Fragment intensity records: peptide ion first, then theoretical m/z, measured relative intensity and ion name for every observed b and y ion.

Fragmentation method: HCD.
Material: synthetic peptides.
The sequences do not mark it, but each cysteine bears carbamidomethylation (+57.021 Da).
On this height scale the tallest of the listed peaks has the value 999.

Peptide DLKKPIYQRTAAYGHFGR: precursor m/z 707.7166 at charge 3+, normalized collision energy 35
175.119	160	y1
229.118	20	b2
232.140	30	y2
379.209	20	y3
485.308	10	b4
516.268	10	y4
573.289	30	y5
713.852	40	y12^2
736.353	20	y6
770.394	40	y13^2
803.441	20	b14^2
807.390	10	y7
818.921	999	y14^2
878.427	20	y8
882.968	200	y15^2
947.016	60	y16^2
979.474	30	y9

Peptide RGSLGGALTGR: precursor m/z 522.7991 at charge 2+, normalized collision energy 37
175.119	759	y1
214.130	40	b2
232.140	160	y2
236.137	20	b5^2
264.648	30	b6^2
300.167	70	b7^2
301.162	60	b3
333.188	130	y3
356.709	20	b8^2
407.233	100	b9^2
414.246	50	b4
435.743	10	b10^2
446.272	90	y4
471.267	70	b5
517.309	80	y5
528.289	270	b6
574.331	150	y6
599.326	969	b7
631.352	549	y7
712.410	629	b8
744.436	230	y8
813.458	280	b9
831.468	300	y9
870.479	300	b10
888.490	999	y10

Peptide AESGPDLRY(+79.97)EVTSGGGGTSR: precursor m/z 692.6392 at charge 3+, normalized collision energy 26
201.087	300	b2
288.119	50	b3
339.662	80	y8^2
345.140	30	b4
390.186	120	y9^2
477.242	90	y5
534.263	250	y6
557.220	40	b6
591.284	500	y7
599.742	320	b10^2
649.277	250	b11^2
678.317	599	y8
699.800	170	b12^2
703.807	70	y13^2
760.349	140	y14^2
779.364	519	y9
866.389	340	y16^2
878.433	90	y10
894.899	340	y17^2
938.415	999	y18^2
1198.478	110	b10
1297.546	100	b11

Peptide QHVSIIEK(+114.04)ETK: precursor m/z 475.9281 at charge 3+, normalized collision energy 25
147.113	170	y1
248.160	180	y2
266.125	40	b2
310.174	50	y4^2
365.193	60	b3
374.695	50	y5^2
377.203	110	y3
431.237	240	y6^2
452.225	120	b4
565.309	500	b5
580.830	50	y9^2
619.341	529	y4
678.393	140	b6
748.384	999	y5
807.436	70	b7
861.468	260	y6

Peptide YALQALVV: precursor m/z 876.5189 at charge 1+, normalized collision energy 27
217.155	30	y2
235.108	170	b2
348.192	260	b3
401.276	20	y4
476.250	330	b4
529.334	50	y5
547.287	799	b5
660.372	999	b6
759.440	589	b7

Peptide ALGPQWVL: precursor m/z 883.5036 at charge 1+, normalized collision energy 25
185.128	20	b2
242.150	20	b3
467.261	90	b5
545.308	10	y4
642.361	150	y5
653.341	430	b6
699.382	270	y6
752.409	999	b7

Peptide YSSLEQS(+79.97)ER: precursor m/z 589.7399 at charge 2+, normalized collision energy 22
175.119	90	y1
251.103	629	b2
304.162	120	y2
338.135	100	b3
364.634	40	y5^2
421.176	20	y6^2
451.219	90	b4
464.692	370	y7^2
471.160	200	y3
508.208	150	y8^2
580.261	210	b5
599.219	210	y4
708.320	50	b6
728.261	230	y5
841.345	300	y6
928.377	999	y7
1015.409	360	y8

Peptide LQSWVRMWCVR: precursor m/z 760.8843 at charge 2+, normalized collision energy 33
175.119	999	y1
242.150	649	b2
274.187	160	y2
329.182	350	b3
434.218	160	y3
503.757	90	y7^2
620.297	230	y4
640.313	170	y9^2
751.338	450	y5
770.431	120	b6
901.471	100	b7
1247.581	140	b9
1346.650	270	b10

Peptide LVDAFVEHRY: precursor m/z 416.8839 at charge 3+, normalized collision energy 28
182.081	20	y1
213.160	160	b2
238.124	20	y3^2
302.646	30	y4^2
328.187	30	b3
338.182	120	y2
352.180	150	y5^2
399.224	20	b4
425.714	509	y6^2
461.233	370	y7^2
475.241	480	y3
518.746	999	y8^2
546.292	10	b5
568.280	410	y9^2
604.284	769	y4
703.352	609	y5
850.421	230	y6
921.458	70	y7
1036.485	50	y8

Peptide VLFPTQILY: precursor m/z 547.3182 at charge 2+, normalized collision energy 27
182.081	999	y1
213.160	400	b2
295.165	390	y2
360.228	70	b3
457.281	30	b4
536.308	30	y4
686.387	699	b6
734.408	150	y6
799.471	919	b7
881.477	180	y7
912.555	200	b8

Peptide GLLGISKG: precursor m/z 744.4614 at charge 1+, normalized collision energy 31
171.113	120	b2
204.134	220	y2
284.197	210	b3
291.166	659	y3
341.218	999	b4
404.250	110	y4
454.302	220	b5
461.272	350	y5
541.334	120	b6
574.356	260	y6